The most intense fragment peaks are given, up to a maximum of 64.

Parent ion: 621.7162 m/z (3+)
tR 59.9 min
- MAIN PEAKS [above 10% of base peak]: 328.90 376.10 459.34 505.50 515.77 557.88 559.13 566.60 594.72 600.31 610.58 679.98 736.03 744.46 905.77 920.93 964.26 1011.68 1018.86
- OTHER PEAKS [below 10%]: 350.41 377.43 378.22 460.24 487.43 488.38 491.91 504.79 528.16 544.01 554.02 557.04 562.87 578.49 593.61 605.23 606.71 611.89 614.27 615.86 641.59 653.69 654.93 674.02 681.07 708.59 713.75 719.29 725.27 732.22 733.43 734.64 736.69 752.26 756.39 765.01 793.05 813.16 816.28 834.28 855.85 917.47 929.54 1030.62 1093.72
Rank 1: [TMT6plex]-LGQLLYLTNLEK[TMT6plex]
Chance of being right: 0.99
Lower-ranked matches: n/a
Chemical formula: C81[13C]8H149N17[15N]2O23
Error: -0.8 ppm
Explained intensity: 48%
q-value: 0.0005
Taxon: Homo sapiens
Precursor neutral mass: 1862.127 Da
Order not shown by the fragments: L1-Q3, L5-Y6, N9-L10
Peak labels: {"376.10": "y1", "505.50": "y2", "611.89": "y8²⁺", "528.16": "b3", "917.47": "b6", "459.34": "b6²⁺", "1030.62": "b7", "515.77": "b7²⁺", "566.60": "b8²⁺", "679.98": "b10²⁺", "744.46": "b11²⁺", "600.31": "y3-H2O"}

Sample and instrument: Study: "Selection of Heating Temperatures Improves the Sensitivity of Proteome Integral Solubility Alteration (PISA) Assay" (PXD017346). Biological source: Homo sapiens. Recorded for this sample: material: cell line lysate. Protease for the digest: trypsin. Setup: Orbitrap Fusion, CID. The fragment scans are low resolution (about ±0.5 m/z).